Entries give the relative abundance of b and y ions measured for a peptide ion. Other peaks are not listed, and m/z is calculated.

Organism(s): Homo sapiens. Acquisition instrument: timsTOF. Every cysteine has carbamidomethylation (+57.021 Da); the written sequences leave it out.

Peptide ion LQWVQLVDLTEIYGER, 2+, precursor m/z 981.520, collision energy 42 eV
242.150, 68% (b2);
304.162, 32% (y2);
361.183, 80% (y3);
428.229, 83% (b3);
524.246, 53% (y4);
527.298, 58% (b4);
637.330, 61% (y5);
655.356, 57% (b5);
766.373, 90% (y6);
768.440, 32% (b6);
867.421, 50% (y7);
867.509, 35% (b7);
980.505, 32% (y8);
982.536, 85% (b8);
1095.532, 33% (y9);
1095.620, 34% (b9);
1194.600, 65% (y10);
1196.667, 51% (b10);
1307.684, 100% (y11);
1435.743, 63% (y12);
1438.794, 49% (b12);
1534.811, 33% (y13)

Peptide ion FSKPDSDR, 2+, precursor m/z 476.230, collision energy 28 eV
460.255, 46% (b4);
492.205, 37% (y4);
575.282, 32% (b5);
589.258, 100% (y5);
717.353, 78% (y6);
777.341, 18% (b7);
804.385, 17% (y7)

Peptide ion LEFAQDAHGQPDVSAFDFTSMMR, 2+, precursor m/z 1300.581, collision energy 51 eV
437.200, 100% (y3);
589.298, 32% (b5);
912.421, 51% (b8);
1097.501, 24% (b10);
1291.581, 71% (y11);
1503.661, 35% (y13)

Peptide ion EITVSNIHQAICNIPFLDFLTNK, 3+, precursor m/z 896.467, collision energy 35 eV
243.134, 28% (b2);
344.182, 62% (b3);
547.798, 76% (y9²⁺);
603.828, 46% (b11²⁺);
740.864, 60% (b13²⁺);
741.376, 100% (y12²⁺);
757.409, 37% (b7);
797.406, 95% (b14²⁺);
797.919, 67% (y13²⁺);
850.467, 42% (y7);
897.466, 59% (y15²⁺);
919.467, 79% (b16²⁺);
997.535, 44% (y8);
1094.588, 38% (y9);
1172.609, 36% (y20²⁺);
1223.133, 34% (y21²⁺);
1593.805, 25% (b14)

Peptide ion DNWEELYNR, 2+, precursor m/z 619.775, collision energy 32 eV
289.162, 41% (y2);
416.156, 25% (b3);
452.225, 78% (y3);
545.199, 26% (b4);
565.309, 58% (y4);
674.242, 34% (b5);
694.352, 100% (y5);
787.326, 46% (b6);
823.394, 62% (y6);
1009.474, 30% (y7)

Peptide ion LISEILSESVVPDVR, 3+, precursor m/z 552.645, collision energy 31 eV
227.175, 35% (b2);
274.187, 100% (y2);
389.214, 57% (y3);
443.250, 32% (b4);
486.267, 49% (y4);
494.259, 14% (y9²⁺);
556.334, 43% (b5);
585.336, 67% (y5);
607.343, 58% (y11²⁺);
684.404, 41% (y6);
756.450, 22% (b7);
771.436, 44% (y7);
885.493, 43% (b8);
900.479, 40% (y8);
972.525, 25% (b9);
987.511, 68% (y9);
1100.595, 66% (y10)

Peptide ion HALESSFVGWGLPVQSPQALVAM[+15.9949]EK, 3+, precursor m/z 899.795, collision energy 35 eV
494.228, 90% (y4);
501.768, 24% (y9²⁺);
586.280, 83% (b11²⁺);
593.296, 69% (y5);
609.313, 66% (y11²⁺);
625.294, 36% (b6);
642.822, 61% (b12²⁺);
691.349, 39% (b13²⁺);
706.380, 41% (y6);
707.374, 76% (y13²⁺);
763.916, 60% (y14²⁺);
777.417, 36% (y7);
792.427, 62% (y15²⁺);
804.912, 31% (b15²⁺);
848.428, 56% (b16²⁺);
871.431, 51% (b8);
896.954, 48% (b17²⁺);
913.977, 71% (y17²⁺);
928.452, 36% (b9);
996.502, 100% (b19²⁺);
1002.529, 37% (y9);
1053.044, 71% (b20²⁺);
1080.562, 21% (y20²⁺);
1089.561, 35% (y10);
1102.579, 52% (b21²⁺);
1114.532, 31% (b10);
1171.553, 74% (b11);
1217.620, 36% (y11);
1284.637, 47% (b12);
1316.688, 83% (y12);
1413.741, 74% (y13);
1480.758, 67% (b14)

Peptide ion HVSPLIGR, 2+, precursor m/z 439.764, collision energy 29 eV
232.140, 10% (y2);
237.135, 17% (b2);
324.167, 4% (b3);
345.224, 4% (y3);
421.219, 8% (b4);
458.309, 12% (y4);
534.303, 10% (b5);
555.361, 49% (y5);
642.393, 100% (y6);
647.388, 5% (b6);
704.409, 5% (b7);
741.462, 79% (y7)

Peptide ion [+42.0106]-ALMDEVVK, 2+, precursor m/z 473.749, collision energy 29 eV
358.180, 31% (b3);
473.206, 31% (b4);
474.292, 53% (y4);
589.319, 55% (y5);
602.249, 47% (b5);
720.360, 100% (y6);
833.444, 38% (y7)